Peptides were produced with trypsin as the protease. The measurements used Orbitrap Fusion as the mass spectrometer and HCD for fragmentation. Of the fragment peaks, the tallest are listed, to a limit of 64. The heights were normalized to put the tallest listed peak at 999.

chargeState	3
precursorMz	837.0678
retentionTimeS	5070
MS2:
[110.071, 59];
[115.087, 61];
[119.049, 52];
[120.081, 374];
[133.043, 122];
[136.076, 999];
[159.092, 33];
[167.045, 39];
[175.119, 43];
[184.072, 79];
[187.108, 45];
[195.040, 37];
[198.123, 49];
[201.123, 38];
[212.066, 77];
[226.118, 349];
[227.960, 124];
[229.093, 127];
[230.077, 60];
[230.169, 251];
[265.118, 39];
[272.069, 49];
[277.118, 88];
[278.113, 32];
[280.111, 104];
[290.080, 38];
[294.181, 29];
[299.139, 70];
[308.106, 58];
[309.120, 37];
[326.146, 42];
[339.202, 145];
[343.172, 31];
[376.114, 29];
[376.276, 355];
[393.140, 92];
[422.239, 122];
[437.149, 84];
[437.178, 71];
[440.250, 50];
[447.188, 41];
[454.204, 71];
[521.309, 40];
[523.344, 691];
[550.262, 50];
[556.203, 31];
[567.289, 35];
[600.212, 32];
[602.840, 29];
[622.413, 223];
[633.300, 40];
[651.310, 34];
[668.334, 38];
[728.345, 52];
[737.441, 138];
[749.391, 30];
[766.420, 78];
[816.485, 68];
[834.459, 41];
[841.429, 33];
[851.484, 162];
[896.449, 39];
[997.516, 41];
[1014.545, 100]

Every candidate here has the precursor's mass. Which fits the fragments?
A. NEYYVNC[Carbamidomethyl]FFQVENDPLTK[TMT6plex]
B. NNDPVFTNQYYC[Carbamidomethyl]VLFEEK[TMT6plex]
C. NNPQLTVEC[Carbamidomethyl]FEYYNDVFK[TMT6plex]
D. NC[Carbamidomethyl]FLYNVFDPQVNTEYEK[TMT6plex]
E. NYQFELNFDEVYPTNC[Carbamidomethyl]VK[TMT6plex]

The answer is C. Matches (b and y ions) = 1 for A, 2 for B, 12 for C, 1 for D and 2 for E.

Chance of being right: 99%
Assignments: 120.08 imm. F, 133.04 imm. C(cam), 136.08 imm. Y, 198.12 internal PQ-CO, 201.12 internal TV, 212.07 b2-NH3, 226.12 internal PQ, 229.09 b2, 230.08 internal ND, 230.17 whole tag, 272.07 internal EC[Carbamidomethyl]-H2O, 277.12 internal FE, 278.11 internal YN, 280.11 internal C[Carbamidomethyl]F-CO, 290.08 internal EC[Carbamidomethyl], 308.11 internal C[Carbamidomethyl]F, 309.12 b3-NH3, 326.15 b3, 339.20 internal PQL, 376.28 y1, 393.14 internal YND, 437.15 internal EC[Carbamidomethyl]F, 437.18 b4-NH3, 440.25 internal PQLT, 454.20 b4, 523.34 y2, 550.26 b5-NH3, 556.20 internal YYND, 567.29 b5, 600.21 internal C[Carbamidomethyl]FEY, 622.41 y3, 651.31 b6-NH3, 668.33 b6, 737.44 y4, 749.39 b7-H2O, 834.46 y5-NH3, 851.48 y5, 896.45 b8, 997.52 y6-NH3, 1014.55 y6